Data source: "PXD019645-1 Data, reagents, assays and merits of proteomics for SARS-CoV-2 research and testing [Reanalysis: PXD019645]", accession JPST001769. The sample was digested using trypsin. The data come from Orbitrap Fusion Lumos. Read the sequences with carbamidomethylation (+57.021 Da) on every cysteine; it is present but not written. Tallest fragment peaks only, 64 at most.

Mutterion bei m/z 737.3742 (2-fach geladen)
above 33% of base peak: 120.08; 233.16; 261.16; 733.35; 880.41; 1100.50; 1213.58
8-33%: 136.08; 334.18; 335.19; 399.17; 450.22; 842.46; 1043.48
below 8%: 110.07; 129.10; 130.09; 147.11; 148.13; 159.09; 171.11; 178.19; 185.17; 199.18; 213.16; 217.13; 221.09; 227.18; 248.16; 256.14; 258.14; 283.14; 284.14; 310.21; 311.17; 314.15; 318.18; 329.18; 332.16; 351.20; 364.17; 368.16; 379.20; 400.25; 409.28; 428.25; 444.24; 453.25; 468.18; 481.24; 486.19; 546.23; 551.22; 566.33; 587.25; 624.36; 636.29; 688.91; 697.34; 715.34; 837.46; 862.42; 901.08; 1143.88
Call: FLLGYFPWDSTK [0.99]
Formula: C74H100N14O18; Calculated mass: 1472.7340 Da
Peak labels: 120.08 [Imm-F] | 129.10 [y1-H2O] | 130.09 [y1-NH3] | 136.08 [Imm-Y] | 147.11 [y1] | 159.09 [Imm-W] | 171.11 [int LG] | 199.18 [int LL-CO] | 221.09 [int GY] | 227.18 [int LL] | 233.16 [a2] | 248.16 [y2] | 256.14 [int PW-CO] | 261.16 [b2] | 284.14 [int PW] | 335.19 [y3] | 368.16 [int GYF] | 399.17 [int PWD] | 450.22 [y4] | 481.24 [int LGYF] | 486.19 [int PWDS] | 546.23 [int FPWD] | 587.25 [int PWDST] | 636.29 [y5] | 715.34 [y6-H2O] | 733.35 [y6] | 880.41 [y7] | 1043.48 [y8] | 1100.50 [y9] | 1213.58 [y10]